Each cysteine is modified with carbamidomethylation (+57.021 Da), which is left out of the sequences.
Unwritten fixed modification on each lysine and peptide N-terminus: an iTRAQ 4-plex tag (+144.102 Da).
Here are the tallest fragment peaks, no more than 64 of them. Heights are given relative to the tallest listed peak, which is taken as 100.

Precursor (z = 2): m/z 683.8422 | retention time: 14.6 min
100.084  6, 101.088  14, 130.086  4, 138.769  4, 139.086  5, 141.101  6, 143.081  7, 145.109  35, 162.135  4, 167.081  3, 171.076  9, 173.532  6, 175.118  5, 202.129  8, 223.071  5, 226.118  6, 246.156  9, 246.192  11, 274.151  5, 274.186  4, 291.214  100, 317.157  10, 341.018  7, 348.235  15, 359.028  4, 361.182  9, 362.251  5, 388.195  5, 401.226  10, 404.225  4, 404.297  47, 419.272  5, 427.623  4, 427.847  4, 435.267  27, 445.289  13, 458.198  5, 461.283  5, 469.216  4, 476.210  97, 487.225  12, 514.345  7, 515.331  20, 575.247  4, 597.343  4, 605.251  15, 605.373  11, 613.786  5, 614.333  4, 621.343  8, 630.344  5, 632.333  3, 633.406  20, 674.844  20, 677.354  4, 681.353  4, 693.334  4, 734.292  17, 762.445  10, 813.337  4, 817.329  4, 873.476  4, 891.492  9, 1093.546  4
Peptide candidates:
* ESDEETQIK [probable, 90%]
Mods: only the fixed ones | Formula: C51[13C]6H95N13[15N]2O23 | Mass error: -12.3 ppm | Share of listed intensity explained: 60% | Bonds covered: 7 of 8 | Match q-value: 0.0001 | Precursor neutral mass: 1365.670 Da
Ion assignments: 145.109: cleaved tag; 246.156: a1; 274.151: b1; 274.186: y1-NH3; 291.214: y1; 361.182: b2; 404.297: y2; 458.198: b3-H2O; 476.210: b3; 514.345: y3-H2O; 515.331: y3-NH3; 605.251: b4; 633.406: y4; 674.844: prec-H2O²⁺; 734.292: b5; 762.445: y5; 817.329: b6-H2O; 873.476: y6-H2O; 891.492: y6; 1093.546: y8

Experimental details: The sample is from Homo sapiens. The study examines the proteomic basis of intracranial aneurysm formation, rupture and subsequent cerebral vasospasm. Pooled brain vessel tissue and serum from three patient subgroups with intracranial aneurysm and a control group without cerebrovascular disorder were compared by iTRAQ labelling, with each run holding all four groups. Experimental condition: material: brain vessel tissue; groups in itraq mix: control and three intracranial aneurysm subgroups (pooled). Digestion of the proteins employed trypsin. Mass spectrometer LTQ Orbitrap, fragmentation HCD.